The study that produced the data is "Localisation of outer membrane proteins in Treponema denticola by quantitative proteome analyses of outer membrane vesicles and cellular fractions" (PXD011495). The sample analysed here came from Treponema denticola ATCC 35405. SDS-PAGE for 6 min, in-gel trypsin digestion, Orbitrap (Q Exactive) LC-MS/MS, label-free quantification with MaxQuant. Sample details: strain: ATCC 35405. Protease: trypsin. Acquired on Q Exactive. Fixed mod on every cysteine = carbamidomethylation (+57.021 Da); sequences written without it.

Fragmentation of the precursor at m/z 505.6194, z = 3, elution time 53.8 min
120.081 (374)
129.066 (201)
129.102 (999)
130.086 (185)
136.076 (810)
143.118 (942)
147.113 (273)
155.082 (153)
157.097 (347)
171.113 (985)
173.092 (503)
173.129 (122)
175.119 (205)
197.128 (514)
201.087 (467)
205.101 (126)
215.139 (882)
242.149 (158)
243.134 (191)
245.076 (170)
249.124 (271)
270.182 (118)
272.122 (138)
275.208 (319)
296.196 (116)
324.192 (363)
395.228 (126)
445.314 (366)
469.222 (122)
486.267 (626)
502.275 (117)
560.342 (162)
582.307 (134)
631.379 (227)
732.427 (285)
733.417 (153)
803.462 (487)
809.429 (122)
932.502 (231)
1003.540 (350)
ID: EIVAVAEATADGIKK (prob. 0.99)
Calculated mass: 1513.8352 Da; Bond coverage: 10 of 14; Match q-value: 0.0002; Species: Treponema denticola; Stretches of unproven order: E1-I2, V3-V5, G12-I13
Peaks accounted for:
120.081 (374) = none
129.066 (201) = none
129.102 (999) = y1-H2O
130.086 (185) = y1-NH3
136.076 (810) = none
143.118 (942) = none
147.113 (273) = y1
155.082 (153) = none
157.097 (347) = none
171.113 (985) = none
173.092 (503) = none
173.129 (122) = none
175.119 (205) = none
197.128 (514) = none
201.087 (467) = none
205.101 (126) = none
215.139 (882) = a2
242.149 (158) = int(AVA)
243.134 (191) = b2
245.076 (170) = none
249.124 (271) = none
270.182 (118) = int(VAV)
272.122 (138) = int(AEA)
275.208 (319) = y2
296.196 (116) = none
324.192 (363) = b3-H2O
395.228 (126) = b4-H2O
445.314 (366) = y4
469.222 (122) = none
486.267 (626) = none
502.275 (117) = y10 2+
560.342 (162) = y5
582.307 (134) = none
631.379 (227) = y6
732.427 (285) = y7
733.417 (153) = none
803.462 (487) = y8
809.429 (122) = none
932.502 (231) = y9
1003.540 (350) = y10